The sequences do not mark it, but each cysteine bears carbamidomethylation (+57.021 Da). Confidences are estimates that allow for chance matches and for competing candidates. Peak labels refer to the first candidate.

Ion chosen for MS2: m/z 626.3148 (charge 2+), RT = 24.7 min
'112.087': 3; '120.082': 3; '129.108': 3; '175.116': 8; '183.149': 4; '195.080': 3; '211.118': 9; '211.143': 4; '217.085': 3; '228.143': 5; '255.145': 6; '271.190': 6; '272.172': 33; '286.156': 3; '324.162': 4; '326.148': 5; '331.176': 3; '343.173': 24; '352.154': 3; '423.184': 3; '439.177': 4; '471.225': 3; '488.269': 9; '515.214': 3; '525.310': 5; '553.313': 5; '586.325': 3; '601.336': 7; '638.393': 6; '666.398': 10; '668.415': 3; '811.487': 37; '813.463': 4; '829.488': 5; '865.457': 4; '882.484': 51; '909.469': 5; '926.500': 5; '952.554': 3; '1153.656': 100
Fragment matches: imm(R-NH3) = 112.087, imm(F) = 120.082, y1 = 175.116, PI-CO internal = 183.149, b2-NH3 = 211.118, PI internal = 211.143, b2 = 228.143, y2-NH3 = 255.145, y2 = 272.172, b3-NH3 = 326.148, b3 = 343.173, y3 = 439.177, y4-H3PO4 = 488.269, b5 = 553.313, y5-H3PO4 = 601.336, b6 = 666.398, y7-H3PO4 = 811.487, b7 = 813.463, b8-H3PO4 = 882.484, y7 = 909.469, y8-H3PO4 = 926.500
Assignment: ARDPILFS[+79.9663]PR, firm
Mods: phosphorylation on S8
Monoisotopic mass: 1250.6173 Da
Precursor mass error: -1.8 ppm
Cleavages seen: 7 of 9
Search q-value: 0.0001
Observed mass: 1250.615 Da
Order not fixed by the main ion series: A1-R2, P4-I5

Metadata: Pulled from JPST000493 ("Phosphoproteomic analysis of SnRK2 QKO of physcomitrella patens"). Experimental condition: organism: Physcomitrella patens. Proteolytic enzyme: trypsin. MS instrument: TripleTOF 5600.